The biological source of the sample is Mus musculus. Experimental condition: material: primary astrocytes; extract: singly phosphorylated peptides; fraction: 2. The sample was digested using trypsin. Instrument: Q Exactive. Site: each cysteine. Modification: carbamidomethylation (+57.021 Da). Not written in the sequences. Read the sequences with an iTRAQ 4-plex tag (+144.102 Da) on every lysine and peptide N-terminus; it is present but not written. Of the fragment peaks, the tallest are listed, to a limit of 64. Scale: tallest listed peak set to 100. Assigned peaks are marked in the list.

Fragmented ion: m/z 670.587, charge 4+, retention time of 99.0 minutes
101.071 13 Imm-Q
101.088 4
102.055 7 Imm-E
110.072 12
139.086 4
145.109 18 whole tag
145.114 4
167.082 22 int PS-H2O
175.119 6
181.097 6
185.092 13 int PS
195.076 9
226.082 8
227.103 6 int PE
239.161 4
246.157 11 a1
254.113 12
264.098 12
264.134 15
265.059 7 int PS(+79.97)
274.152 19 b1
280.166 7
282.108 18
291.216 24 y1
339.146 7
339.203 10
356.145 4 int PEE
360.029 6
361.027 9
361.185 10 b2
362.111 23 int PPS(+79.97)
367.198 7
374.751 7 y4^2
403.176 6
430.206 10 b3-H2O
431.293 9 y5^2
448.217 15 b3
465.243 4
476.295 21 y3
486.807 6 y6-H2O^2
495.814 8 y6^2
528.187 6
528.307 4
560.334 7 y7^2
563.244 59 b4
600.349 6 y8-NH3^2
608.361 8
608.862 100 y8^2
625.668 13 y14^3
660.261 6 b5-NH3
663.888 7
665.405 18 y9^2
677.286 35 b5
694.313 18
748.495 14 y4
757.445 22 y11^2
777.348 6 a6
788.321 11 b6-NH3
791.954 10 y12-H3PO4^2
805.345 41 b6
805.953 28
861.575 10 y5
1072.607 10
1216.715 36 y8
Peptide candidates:
  ESSDNQPPS(+79.97)PSLPEELKGQK	firm, 98%
Modifications: phosphorylation on S9; Elemental formula: C103[13C]9H184N28[15N]3O42P; Calculated monoisotopic mass: 2678.3166 Da; Bonds covered: 15 of 19; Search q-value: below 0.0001; Protein's organism: Mus musculus; Observed mass: 2678.319 Da; Order not shown by the fragments: P7-S9, P10-S11, G18-Q19